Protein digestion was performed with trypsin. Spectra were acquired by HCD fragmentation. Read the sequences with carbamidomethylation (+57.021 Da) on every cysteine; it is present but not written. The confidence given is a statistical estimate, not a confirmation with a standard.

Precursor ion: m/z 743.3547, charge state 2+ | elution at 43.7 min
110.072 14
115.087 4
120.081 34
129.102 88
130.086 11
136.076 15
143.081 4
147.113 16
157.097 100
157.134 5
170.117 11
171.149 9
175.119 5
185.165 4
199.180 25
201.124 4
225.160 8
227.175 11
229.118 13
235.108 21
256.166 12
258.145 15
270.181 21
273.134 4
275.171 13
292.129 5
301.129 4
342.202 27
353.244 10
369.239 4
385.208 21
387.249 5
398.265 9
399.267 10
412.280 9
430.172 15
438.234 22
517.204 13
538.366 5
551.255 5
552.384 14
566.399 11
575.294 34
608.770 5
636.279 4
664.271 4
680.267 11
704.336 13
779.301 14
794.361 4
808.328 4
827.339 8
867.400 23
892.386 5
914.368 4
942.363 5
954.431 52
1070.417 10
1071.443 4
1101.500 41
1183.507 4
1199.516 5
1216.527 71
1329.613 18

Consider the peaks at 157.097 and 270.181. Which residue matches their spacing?
Delta = 113.084; match: leucine or isoleucine (L/I) (residue mass 113.084).

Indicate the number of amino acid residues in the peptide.
11 residues.

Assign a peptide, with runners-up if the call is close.
[+43.0058]-LLDFSYEHYQK
Posterior probability: 85%

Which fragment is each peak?
110.072 imm. H, 120.081 imm. F, 129.102 a1+, 130.086 y1-NH3+, 136.076 imm. Y, 147.113 y1+, 157.097 b1+, 201.124 internal-LD-CO, 229.118 internal-LD, 235.108 internal-FS, 258.145 y2-NH3+, 270.181 b2+, 273.134 internal-HY-CO, 275.171 y2+, 292.129 internal-YQ, 301.129 internal-HY, 385.208 b3+, 430.172 internal-YEH, 438.234 y3+, 517.204 internal-SYEH, 551.255 y8++, 575.294 y4+, 608.770 y9++, 704.336 y5+, 867.400 y6+, 954.431 y7+, 1101.500 y8+, 1216.527 y9+, 1329.613 y10+

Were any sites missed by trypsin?
None present.

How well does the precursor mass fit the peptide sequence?
Theoretical m/z = 743.3541, thus error = +0.8 ppm.

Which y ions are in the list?
y1, y2, y3, y4, y5, y6, y7, y8, y9 and y10.

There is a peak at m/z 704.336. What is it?
You are looking at y5+ at m/z 704.336, which corresponds to the last 5 residues (EHYQK), charge 1+.